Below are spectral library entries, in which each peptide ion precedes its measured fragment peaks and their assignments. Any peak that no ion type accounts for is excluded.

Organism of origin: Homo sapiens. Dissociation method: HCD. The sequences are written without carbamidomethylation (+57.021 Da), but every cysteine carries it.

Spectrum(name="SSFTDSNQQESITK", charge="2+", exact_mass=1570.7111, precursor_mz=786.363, mzs=[120.081,129.102,130.086,147.076,147.113,175.071,201.124,207.113,217.082,221.129,230.150,235.108,248.161,249.123,304.129,322.140,346.139,361.244,364.150,405.176,423.188,448.276,520.204,577.319,617.286,690.324,690.825,705.378,816.411,833.435,947.480,1017.487,1034.512,1131.528,1132.513,1149.538,1232.576,1233.563,1250.587,1397.650], intensities=[100,13,12,8,23,12,8,5,10,10,4,4,28,12,27,6,5,6,5,6,9,22,4,11,5,4,6,16,6,11,18,6,40,5,8,47,5,5,39,6], ann=["F immonium","y1-H2O","y1-NH3","a2","y1","b2","internal SI","internal SF-CO","internal TD","internal FT-CO","y2-H2O","internal SF","y2","internal FT","b3-H2O","b3","internal FTD-H2O","y3","internal FTD","b4-H2O","b4","y4","b5-H2O","y5","y11-NH3 2+","y12-H2O 2+","y12-NH3 2+","y6","y7-NH3","y7","y8","y9-NH3","y9","y10-H2O","y10-NH3","y10","y11-H2O","y11-NH3","y11","y12"])
Conf.: 99%

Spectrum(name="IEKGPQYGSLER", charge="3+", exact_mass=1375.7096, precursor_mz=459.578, mzs=[136.076,155.082,175.119,215.140,243.135,297.156,304.163,315.167,417.249,466.729,475.241,503.756,504.278,561.300,567.801,623.315,632.321,707.346,724.367,835.397,852.417,949.479,1006.501], intensities=[33,4,29,27,15,5,7,5,8,4,17,6,30,100,47,29,44,6,53,20,5,13,61], ann=["Y immonium","internal GP","y1","a2","b2","internal EKG-H2O","y2","internal EKG","y3","y8-NH3 2+","y8 2+","y9 2+","y4","y5","y10 2+","y11-H2O 2+","y11 2+","y6-NH3","y6","y7-NH3","y7","y8","y9"])
Conf.: 99%

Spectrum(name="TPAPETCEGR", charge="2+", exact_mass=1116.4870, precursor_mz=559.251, mzs=[158.093,169.097,171.113,175.119,181.097,199.108,227.102,232.141,252.134,262.086,270.145,290.081,310.140,328.150,361.182,415.676,424.682,521.214,604.256,617.227,622.261,733.294,751.304,830.350,831.327,848.356,919.393,1016.442], intensities=[11,12,36,24,6,66,18,23,11,8,18,5,4,8,5,7,29,10,3,3,52,10,32,4,7,100,30,5], ann=["y1-NH3","internal PA","a2","y1","b2-H2O","b2","internal PE","y2","b3-H2O","internal TC","b3","internal CE","internal PET-H2O","internal PET","y3","y7-H2O 2+","y7 2+","y4","y5-H2O","internal PETCE","y5","y6-H2O","y6","y7-H2O","y7-NH3","y7","y8","y9"])
Conf.: 99%

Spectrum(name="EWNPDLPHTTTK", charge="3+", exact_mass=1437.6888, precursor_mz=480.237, mzs=[110.072,129.103,130.086,147.113,159.092,185.093,212.103,213.088,235.120,248.161,288.135,294.162,298.120,301.130,316.131,326.172,327.130,337.183,342.688,349.210,399.231,412.163,450.257,456.742,496.265,505.271,553.781,562.286,569.305,587.316,666.359,684.369,779.447,797.454,912.479,1009.531], intensities=[5,10,7,10,11,15,11,69,14,8,24,4,36,4,6,18,5,6,22,8,8,10,18,5,15,70,6,5,4,16,14,100,4,29,23,5], ann=["H immonium","y1-H2O","y1-NH3","y1","W immonium","internal PD-CO","internal NP","internal PD","internal PH","y2","a2","y5 2+","b2-H2O","internal WN","b2","internal PDL","internal NPD","y9 3+","y6 2+","y3","y7 2+","b3-H2O","y4","y8 2+","y9-H2O 2+","y9 2+","y10-NH3 2+","y10 2+","y5-H2O","y5","y6-H2O","y6","y7-H2O","y7","y8","y9"])
Conf.: 99%